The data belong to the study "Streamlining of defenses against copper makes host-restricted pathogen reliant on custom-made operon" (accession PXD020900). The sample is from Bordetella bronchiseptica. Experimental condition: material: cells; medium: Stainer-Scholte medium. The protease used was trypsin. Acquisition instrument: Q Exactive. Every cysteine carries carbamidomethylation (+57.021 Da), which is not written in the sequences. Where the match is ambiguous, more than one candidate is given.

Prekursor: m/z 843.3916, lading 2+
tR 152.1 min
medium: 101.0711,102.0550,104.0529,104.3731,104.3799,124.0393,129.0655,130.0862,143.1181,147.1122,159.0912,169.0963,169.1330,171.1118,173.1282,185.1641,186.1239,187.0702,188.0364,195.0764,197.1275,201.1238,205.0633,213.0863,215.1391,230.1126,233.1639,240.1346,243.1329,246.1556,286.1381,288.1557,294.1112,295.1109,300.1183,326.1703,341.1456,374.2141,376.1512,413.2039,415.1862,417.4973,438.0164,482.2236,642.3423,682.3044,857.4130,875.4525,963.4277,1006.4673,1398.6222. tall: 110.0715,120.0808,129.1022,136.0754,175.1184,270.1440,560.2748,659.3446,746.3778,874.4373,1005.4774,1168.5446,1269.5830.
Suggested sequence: SSIETYMQSVGEQAR (very high)
Precursor mass error: -2.4 ppm; Share of listed intensity explained: 54%; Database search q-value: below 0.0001; Protein match: Gamma-glutamyl phosphate reductase (proA, Q7WH30); Residues: 2-16; Neutral mass: 1684.769 Da
Ions assigned:
immonium Q	101.0711
immonium E	102.0550
immonium M	104.0529
immonium Y	136.0754
SI-CO internal	173.1282
y1	175.1184
GE internal	187.0702
SI internal	201.1238
IE-CO internal	215.1391
IE internal	243.1329
y2	246.1556
b3-H2O	270.1440
VGE internal	286.1381
b3	288.1557
YM internal	295.1109
y3	374.2141
y5	560.2748
y6	659.3446
y7	746.3778
y8-NH3	857.4130
y8	874.4373
y9	1005.4774
y10	1168.5446
y11	1269.5830
y12	1398.6222